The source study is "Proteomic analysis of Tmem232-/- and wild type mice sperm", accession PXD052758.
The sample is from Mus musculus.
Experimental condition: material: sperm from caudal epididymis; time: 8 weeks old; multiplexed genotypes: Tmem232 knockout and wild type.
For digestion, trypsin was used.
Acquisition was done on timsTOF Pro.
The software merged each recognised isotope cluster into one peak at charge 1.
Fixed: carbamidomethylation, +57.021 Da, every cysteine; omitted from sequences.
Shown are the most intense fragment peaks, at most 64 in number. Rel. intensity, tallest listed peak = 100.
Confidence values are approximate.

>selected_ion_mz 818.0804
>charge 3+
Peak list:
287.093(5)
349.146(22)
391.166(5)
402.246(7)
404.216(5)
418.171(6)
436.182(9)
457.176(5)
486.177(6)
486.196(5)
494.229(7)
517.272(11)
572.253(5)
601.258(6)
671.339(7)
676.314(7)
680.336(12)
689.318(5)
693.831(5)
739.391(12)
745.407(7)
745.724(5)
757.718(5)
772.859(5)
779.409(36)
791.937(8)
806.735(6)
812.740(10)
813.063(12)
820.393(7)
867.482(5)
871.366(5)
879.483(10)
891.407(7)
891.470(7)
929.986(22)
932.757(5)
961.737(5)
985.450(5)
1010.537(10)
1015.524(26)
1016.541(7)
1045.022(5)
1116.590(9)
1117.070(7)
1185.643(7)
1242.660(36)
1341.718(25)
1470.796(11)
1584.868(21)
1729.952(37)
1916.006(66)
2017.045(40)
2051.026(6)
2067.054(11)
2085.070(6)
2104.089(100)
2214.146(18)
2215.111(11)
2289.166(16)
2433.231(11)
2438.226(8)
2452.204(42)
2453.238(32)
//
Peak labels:
2104.089 → y19+
1916.006 → y17+
2017.045 → y18+
1729.952 → y15+
779.409 → y6+
1242.660 → y11+
1015.524 → y8+
1341.718 → y12+
349.146 → b3+
929.986 → y16++
2214.146 → y20-H2O+
2289.166 → y21+
680.336 → y5+
2215.111 → y20-NH3+
517.272 → y4+
1116.590 → y20++
436.182 → b4+
791.937 → y14++
402.246 → y3+
1185.643 → y10+
2051.026 → b19+
418.171 → b4-H2O+
Suggested sequence: YGQSTGEFLQVGGIHVVYDINR (confidence 99%)
Modifications: none
Molecular formula: C110H166N30O34
Calculated monoisotopic mass: 2451.2183 Da
Error: +0.4 ppm
Matched intensity: 59%
Bonds covered: 16 of 21
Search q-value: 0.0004
From protein: 5'-nucleotidase (Nt5e, Q61503)
Measured neutral mass: 2451.219 Da